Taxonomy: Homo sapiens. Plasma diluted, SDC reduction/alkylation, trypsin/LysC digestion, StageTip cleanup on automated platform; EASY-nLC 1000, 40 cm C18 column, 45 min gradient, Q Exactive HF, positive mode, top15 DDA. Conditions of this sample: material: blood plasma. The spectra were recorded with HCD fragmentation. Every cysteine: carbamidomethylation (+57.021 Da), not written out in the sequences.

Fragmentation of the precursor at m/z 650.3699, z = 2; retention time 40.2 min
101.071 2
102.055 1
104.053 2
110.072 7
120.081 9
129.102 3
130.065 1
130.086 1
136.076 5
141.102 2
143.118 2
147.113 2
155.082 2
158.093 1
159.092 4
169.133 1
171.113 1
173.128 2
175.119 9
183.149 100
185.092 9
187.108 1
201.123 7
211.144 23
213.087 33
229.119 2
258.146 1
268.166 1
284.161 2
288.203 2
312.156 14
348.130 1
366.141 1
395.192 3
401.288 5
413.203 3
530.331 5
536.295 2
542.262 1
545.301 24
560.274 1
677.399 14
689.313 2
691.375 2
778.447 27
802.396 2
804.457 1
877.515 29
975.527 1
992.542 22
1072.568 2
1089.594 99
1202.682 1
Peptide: PIPDVTFELLR
Chance of being right: 99%
Calculated mass: 1298.7234 Da | Mass error: +1.4 ppm | Share of listed intensity explained: 89% | Source protein: Alpha-1B-glycoprotein (A1BG, P04217) | Taxon: Homo sapiens | Observed mass: 1298.725 Da
Fragment matches: 102.055 is E immonium, 120.081 is F immonium, 158.093 is y1-NH3, 173.128 is internal-VT-CO, 175.119 is y1, 183.149 is a2, 185.092 is internal-PD-CO, 201.123 is internal-VT, 211.144 is b2, 213.087 is internal-PD, 288.203 is y2, 312.156 is internal-PDV, 401.288 is y3, 413.203 is internal-PDVT, 530.331 is y4, 536.295 is y9-H2O^2, 545.301 is y9^2, 560.274 is internal-PDVTF, 677.399 is y5, 689.313 is internal-PDVTFE, 778.447 is y6, 877.515 is y7, 992.542 is y8, 1072.568 is y9-NH3, 1089.594 is y9, 1202.682 is y10